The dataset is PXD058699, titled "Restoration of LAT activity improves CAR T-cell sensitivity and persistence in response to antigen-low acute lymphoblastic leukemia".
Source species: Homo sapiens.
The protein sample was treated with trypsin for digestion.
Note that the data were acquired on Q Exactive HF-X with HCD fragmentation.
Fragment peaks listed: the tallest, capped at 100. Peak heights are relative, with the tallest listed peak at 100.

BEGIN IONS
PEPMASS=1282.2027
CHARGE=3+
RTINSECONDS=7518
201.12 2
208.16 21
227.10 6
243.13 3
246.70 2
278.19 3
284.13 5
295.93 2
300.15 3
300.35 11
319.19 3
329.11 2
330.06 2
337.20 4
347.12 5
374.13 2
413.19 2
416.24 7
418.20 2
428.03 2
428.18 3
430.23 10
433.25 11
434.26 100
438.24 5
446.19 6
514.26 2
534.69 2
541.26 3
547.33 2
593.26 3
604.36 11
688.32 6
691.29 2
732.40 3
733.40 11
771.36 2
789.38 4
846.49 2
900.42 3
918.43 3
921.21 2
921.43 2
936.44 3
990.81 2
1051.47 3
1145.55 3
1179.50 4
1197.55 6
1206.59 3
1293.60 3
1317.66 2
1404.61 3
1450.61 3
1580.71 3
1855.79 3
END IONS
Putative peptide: SSGDVLETFNFLENADDS[Phospho]DEDEENDMIEGIPEGK[Label:2H(4)]
Confidence: good, 90%
Formula: C156H231[2H]4N38O71PS | Monoisotopic mass: 3843.5656 Da | Bonds covered: 14 of 33 | Source protein: Striatin-3 (STRN3, Q13033) | Location: 240-273 | Species: Homo sapiens
Peaks accounted for: 208.16 (y2); 337.20 (y3); 434.26 (y4); 547.33 (y5); 604.36 (y6); 733.40 (y7); 846.49 (y8); 1206.59 (y11); 347.12 (b4); 446.19 (b5); 688.32 (b7); 789.38 (b8); 936.44 (b9); 1197.55 (b11); 319.19 (y3-H2O); 416.24 (y4-H2O); 329.11 (b4-H2O); 428.18 (b5-H2O); 541.26 (b6-H2O); 771.36 (b8-H2O); 918.43 (b9-H2O); 1293.60 (b12-NH3); 418.20 (a5); 227.10 (int(PE)); 243.13 (int(LE)); 284.13 (int(PEG)); 300.15 (int(IEG))